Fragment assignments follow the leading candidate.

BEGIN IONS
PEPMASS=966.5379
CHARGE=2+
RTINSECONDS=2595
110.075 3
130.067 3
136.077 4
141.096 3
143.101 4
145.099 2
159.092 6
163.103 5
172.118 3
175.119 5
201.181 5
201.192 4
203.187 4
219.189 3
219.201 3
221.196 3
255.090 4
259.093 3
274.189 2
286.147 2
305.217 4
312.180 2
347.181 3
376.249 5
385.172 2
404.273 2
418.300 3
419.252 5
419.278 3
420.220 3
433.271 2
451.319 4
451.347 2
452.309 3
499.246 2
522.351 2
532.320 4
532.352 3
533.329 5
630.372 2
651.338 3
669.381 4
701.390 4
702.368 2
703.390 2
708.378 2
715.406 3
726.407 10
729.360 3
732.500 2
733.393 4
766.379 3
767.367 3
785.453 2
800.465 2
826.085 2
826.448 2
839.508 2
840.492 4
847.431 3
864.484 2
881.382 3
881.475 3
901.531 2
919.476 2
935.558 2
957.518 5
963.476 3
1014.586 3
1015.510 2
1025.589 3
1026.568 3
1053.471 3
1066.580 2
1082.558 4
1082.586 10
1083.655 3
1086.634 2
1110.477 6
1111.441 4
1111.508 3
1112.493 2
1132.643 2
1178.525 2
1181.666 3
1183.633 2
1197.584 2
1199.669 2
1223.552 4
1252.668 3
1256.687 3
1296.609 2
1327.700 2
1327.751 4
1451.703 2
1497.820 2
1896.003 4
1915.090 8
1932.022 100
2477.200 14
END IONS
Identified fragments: {"175.119": "y1", "274.189": "y2", "701.390": "y6", "800.465": "y7", "1014.586": "y9", "1199.669": "y11", "1327.751": "y12", "419.252": "b1", "733.393": "b3", "847.431": "b4", "1181.666": "y11-H2O", "957.518": "precursor-H2O^2+", "159.092": "imm. W"}
Possible identities:
1. [iTRAQ8plex]-NWQNAITVAVQEVR: fairly high, 90%
Molecular formula: C78[13C]7H138N25[15N]O25; Matched intensity: 12%; Bonds covered: 9 of 13; Neutral mass: 1931.061 Da; Stretches of unproven order: I6-T7, A9-E12

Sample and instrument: Organism: Arachis hypogaea. Enzyme: trypsin. Instrument | TripleTOF 5600.